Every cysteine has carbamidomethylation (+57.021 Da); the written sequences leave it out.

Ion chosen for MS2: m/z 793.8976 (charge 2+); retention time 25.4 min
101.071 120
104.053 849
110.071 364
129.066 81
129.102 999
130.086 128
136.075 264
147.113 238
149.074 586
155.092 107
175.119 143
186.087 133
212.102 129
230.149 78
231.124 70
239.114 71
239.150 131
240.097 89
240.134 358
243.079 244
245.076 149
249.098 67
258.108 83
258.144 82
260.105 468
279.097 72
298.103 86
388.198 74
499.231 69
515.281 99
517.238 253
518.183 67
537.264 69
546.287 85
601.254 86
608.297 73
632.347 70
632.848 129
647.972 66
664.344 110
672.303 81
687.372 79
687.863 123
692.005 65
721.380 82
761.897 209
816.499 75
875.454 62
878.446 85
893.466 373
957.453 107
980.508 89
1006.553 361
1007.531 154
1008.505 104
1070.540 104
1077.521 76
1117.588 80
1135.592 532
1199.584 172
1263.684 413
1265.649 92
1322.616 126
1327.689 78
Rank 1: none found

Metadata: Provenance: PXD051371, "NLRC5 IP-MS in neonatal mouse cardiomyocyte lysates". The specimen is from Mus musculus. Proteins were proteolysed with trypsin. Acquired on Q Exactive HF with HCD.